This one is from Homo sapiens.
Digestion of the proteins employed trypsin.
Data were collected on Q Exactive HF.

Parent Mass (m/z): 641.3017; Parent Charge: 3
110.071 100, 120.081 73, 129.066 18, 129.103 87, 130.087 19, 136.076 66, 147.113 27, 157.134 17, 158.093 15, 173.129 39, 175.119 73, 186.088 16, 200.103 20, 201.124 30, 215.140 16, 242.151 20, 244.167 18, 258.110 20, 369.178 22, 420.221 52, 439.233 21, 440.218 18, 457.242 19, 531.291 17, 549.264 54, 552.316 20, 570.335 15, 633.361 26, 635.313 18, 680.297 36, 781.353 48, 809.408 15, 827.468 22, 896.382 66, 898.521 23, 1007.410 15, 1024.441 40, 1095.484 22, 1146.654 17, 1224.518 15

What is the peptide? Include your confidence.
QGTVALQEAQDTMQ[+0.9840]GTSR [99%]

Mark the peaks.
y1 175.119, y4 420.221, y5 549.264, y7 781.353, y8 896.382, y9 1024.441, y10 1095.484, y11 1224.518, b2 186.088, b5 457.242, y9-NH3 1007.410, b4-NH3 369.178, b5-H2O 439.233, b5-NH3 440.218, b6-H2O 552.316, a2 158.093, internal-TV-CO 173.129, internal-AQ 200.103, internal-TV 201.124, internal-LQ 242.151, internal-QE 258.110

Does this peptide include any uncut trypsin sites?
None were missed.

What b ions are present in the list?
b2 and b5.

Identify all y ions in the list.
y1, y4, y5, y7, y8, y9, y10 and y11.

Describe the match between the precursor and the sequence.
Calc. m/z 641.3022, error -0.8 ppm.